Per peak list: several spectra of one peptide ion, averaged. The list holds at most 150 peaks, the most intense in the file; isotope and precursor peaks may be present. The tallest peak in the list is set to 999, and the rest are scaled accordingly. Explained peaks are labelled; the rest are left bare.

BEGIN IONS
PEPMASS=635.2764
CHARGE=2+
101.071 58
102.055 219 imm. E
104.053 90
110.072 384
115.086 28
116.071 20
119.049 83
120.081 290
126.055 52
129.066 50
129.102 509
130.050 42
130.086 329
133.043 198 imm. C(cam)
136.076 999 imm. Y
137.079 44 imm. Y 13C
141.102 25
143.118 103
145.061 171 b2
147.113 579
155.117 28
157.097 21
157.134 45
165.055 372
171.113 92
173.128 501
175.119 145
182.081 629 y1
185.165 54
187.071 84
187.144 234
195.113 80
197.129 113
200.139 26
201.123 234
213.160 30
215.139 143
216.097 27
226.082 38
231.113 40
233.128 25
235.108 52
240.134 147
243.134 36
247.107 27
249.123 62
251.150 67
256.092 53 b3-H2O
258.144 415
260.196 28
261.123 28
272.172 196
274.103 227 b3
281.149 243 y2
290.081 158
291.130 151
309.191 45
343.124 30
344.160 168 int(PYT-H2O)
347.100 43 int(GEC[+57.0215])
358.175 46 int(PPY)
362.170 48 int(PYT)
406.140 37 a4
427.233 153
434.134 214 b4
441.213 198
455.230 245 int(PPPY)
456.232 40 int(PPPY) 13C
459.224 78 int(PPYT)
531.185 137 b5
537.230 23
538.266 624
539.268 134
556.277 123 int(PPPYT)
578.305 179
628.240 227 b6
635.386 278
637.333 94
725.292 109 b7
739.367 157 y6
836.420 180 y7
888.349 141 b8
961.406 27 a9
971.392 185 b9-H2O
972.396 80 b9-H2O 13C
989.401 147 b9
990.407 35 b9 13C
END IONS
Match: SGEC[+57.0215]PPPYTVY
Est. probability: 0.99
Lower-ranked matches: -
Mods: carbamidomethylation on C4 | Elemental formula: C57H80N12O19S | Explained intensity: 39% | Backbone bonds with an ion: 9 of 10 | Taxon: Escherichia coli | Stretches of unproven order: S1-G2

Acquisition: The specimen is from Escherichia coli. The data were collected using HCD fragmentation.